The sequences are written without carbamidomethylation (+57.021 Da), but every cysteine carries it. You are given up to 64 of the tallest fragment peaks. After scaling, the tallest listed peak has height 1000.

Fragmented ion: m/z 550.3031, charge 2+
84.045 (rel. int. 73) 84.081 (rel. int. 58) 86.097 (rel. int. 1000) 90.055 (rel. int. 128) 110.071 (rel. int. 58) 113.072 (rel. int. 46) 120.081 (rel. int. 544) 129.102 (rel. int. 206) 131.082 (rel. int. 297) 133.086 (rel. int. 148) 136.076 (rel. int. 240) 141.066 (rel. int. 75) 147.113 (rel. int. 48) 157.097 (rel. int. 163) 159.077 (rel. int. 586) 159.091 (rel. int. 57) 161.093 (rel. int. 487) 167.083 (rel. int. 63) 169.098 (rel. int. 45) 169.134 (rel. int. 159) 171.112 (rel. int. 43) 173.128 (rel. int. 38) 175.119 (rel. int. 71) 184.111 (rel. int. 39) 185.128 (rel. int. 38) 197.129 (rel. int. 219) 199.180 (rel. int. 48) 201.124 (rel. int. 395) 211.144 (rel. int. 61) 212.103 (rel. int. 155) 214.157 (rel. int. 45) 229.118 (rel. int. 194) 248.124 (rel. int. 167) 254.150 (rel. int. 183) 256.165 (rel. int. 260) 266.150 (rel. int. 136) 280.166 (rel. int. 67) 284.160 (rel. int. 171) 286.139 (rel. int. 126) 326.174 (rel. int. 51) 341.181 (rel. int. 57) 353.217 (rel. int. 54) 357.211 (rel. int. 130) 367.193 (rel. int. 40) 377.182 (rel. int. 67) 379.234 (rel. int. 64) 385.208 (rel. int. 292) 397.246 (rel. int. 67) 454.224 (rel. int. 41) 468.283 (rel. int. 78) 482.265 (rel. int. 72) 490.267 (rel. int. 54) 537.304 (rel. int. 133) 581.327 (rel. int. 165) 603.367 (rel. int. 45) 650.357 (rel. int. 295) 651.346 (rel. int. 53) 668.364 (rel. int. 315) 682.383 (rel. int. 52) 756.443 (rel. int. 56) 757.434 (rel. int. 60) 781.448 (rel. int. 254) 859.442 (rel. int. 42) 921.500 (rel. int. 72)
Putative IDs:
* VGVEPVSLASAA [0.99]
Modified residues: none
Formula: C48H82N12O17
Theoretical neutral mass: 1098.5921 Da
Intensity explained: 69%
Cleavages seen: 10 of 11
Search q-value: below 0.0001
Taxon: Verticillium dahliae
Precursor neutral mass: 1098.592 Da
Order not fixed by the main ion series: V1-G2
Explained peaks:
90.055  y_1
161.093  y_2
248.124  y_3
157.097  b_2
256.165  b_3
385.208  b_4
482.265  b_5
581.327  b_6
668.364  b_7
781.448  b_8
367.193  b_4-H2O
650.357  b_7-H2O
921.500  b_10-H2O
129.102  a_2
131.082  AS-CO internal
141.066  AS-H2O internal
159.077  AS internal
169.134  PV-CO internal
173.128  SL-CO internal
185.128  LA internal
197.129  PV internal
201.124  SL internal
229.118  VE internal
266.150  PVS-H2O internal
284.160  PVS internal
286.139  GVE internal
326.174  VEP internal
397.246  PVSL internal
468.283  PVSLA internal
84.045  imm. E-H2O
86.097  imm. L/I

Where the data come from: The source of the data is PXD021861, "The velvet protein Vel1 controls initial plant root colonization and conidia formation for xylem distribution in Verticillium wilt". Sample organism: Verticillium dahliae JR2. Sample details: strain: JR2; material: mycelium; medium: potato dextrose medium; time: 72 h growth; extract: GFP-Trap affinity pull-down. Protease: trypsin. Data were collected on Q Exactive HF. Note that fragments of known charge are reported as if singly charged.